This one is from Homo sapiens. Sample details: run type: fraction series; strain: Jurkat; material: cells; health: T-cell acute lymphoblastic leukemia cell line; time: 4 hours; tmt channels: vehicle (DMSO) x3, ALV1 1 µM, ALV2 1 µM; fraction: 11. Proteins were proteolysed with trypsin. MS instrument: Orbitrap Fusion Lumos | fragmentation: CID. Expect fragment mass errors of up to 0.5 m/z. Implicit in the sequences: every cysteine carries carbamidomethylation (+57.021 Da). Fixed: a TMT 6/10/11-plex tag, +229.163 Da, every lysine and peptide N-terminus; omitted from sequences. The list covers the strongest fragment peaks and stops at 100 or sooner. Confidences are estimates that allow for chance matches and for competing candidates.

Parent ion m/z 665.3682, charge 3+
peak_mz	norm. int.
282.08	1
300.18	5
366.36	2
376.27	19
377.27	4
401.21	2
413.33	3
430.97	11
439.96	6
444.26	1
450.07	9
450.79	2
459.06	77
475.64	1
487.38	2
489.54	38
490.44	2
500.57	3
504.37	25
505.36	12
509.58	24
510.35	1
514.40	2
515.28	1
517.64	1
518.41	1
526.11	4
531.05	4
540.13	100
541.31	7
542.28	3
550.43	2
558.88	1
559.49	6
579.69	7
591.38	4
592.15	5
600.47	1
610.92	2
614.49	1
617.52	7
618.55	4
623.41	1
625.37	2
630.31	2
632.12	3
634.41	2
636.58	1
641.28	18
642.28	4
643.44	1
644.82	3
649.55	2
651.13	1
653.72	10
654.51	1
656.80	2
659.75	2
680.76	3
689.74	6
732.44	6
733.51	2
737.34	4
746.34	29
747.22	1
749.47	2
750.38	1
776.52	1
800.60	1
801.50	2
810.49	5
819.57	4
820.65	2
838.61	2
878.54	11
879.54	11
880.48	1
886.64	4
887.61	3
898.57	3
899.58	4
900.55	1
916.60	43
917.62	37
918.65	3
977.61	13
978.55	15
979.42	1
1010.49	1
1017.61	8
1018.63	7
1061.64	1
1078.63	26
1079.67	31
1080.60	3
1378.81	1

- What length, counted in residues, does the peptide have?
  It has 14 residues.

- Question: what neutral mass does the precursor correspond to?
  1993.083 Da, i.e. (m/z − 1.00728) × 3.

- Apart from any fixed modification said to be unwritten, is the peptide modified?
  No, nothing to report.

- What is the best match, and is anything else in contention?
  DVFASEVTPSDLQK - confident, 99%

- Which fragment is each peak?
  y(1) = 376.27, y(2) = 504.37, y(3) = 617.52, y(4) = 732.44, y(5) = 819.57, y(6) = 916.60, y(6)++ = 459.06, y(7) = 1017.61, y(7)++ = 509.58, b(3) = 591.38, b(6) = 878.54, b(7) = 977.61, b(7)++ = 489.54, b(8) = 1078.63, b(8)++ = 540.13, b(10)++ = 632.12, b(12)++ = 746.34, y(2)-NH3 = 487.38, y(6)-H2O = 898.57, y(6)-NH3 = 899.58, y(1) isotope = 377.27, y(3) isotope = 618.55, y(4) isotope = 733.51, y(5) isotope = 820.65, y(6)-NH3 isotope = 900.55

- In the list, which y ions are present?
  y1, y2, y3, y4, y5, y6 and y7.

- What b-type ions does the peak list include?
  b3, b6, b7, b8, b10 and b12.

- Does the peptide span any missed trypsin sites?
  None.

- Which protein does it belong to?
  Protein ELYS (AHCTF1, Q8WYP5), residues 1362 to 1375.